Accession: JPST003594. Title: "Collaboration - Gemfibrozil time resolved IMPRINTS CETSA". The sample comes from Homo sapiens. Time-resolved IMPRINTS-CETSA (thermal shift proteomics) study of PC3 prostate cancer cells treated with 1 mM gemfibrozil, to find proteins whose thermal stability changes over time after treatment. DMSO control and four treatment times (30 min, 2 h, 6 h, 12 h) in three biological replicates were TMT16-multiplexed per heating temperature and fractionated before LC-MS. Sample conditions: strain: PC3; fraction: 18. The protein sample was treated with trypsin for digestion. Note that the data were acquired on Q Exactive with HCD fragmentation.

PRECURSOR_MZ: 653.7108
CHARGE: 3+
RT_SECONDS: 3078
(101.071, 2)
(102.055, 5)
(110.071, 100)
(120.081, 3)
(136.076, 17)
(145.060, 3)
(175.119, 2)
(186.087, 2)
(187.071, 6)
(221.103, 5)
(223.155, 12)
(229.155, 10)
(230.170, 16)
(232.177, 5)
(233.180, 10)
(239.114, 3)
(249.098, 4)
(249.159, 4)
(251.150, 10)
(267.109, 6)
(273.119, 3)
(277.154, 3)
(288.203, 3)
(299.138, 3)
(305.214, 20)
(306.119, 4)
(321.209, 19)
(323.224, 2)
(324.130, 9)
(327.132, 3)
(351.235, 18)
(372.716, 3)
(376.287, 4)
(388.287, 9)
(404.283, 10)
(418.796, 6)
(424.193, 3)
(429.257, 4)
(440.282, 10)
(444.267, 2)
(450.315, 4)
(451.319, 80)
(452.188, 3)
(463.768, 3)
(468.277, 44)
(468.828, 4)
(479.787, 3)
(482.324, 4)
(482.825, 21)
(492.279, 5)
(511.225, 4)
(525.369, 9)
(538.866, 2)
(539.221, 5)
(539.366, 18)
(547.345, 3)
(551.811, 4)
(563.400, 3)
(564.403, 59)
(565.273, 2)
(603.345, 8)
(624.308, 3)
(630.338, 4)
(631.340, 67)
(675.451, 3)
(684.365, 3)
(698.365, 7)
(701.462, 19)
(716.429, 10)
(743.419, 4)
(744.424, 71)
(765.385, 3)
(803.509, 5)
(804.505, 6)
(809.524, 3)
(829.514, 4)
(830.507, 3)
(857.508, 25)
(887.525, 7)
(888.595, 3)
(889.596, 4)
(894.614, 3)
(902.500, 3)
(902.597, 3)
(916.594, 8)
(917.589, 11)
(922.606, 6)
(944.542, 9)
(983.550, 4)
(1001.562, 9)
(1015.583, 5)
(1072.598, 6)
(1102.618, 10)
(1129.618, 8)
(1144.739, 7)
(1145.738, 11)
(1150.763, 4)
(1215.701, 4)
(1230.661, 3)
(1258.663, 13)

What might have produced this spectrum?
(tmtpro)-YYLLSGAGEHLK(tmtpro) [secure]

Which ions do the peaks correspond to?
| m/z | ion |
|---|---|
| 102.055 | Imm-E |
| 110.071 | Imm-H |
| 136.076 | Imm-Y |
| 145.060 | SG internal |
| 186.087 | GAG internal |
| 187.071 | GE internal |
| 223.155 | HL-CO internal |
| 239.114 | EH-CO internal |
| 249.098 | EH-H2O internal |
| 249.159 | YL-CO internal |
| 251.150 | HL internal |
| 267.109 | EH internal |
| 273.119 | SGAG internal |
| 277.154 | YL internal |
| 305.214 | tag ion |
| 306.119 | GEH-H2O internal |
| 324.130 | GEH internal |
| 351.235 | y3++ |
| 440.282 | a1 |
| 444.267 | y5++ |
| 451.319 | y1 |
| 468.277 | b1 |
| 479.787 | y6++ |
| 551.811 | y8++ |
| 564.403 | y2 |
| 603.345 | a2 |
| 631.340 | b2 |
| 698.365 | b10++ |
| 701.462 | y3 |
| 716.429 | a3 |
| 744.424 | b3 |
| 829.514 | a4 |
| 830.507 | y4 |
| 857.508 | b4 |
| 887.525 | y5 |
| 944.542 | b5 |
| 983.550 | b6-H2O |
| 1001.562 | b6 |
| 1015.583 | y7 |
| 1072.598 | b7 |
| 1102.618 | y8 |
| 1129.618 | b8 |
| 1215.701 | y9 |
| 1230.661 | a9 |
| 1258.663 | b9 |

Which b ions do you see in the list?
b1, b2, b3, b4, b5, b6, b7, b8, b9 and b10.

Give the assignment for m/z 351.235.
At m/z 351.235 the ion is y3++, which denotes the last 3 residues (HLK), charge 2+.

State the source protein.
Myosin-9 (MYH9, P35579), residues 278 to 289.

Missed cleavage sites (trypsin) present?
No, none.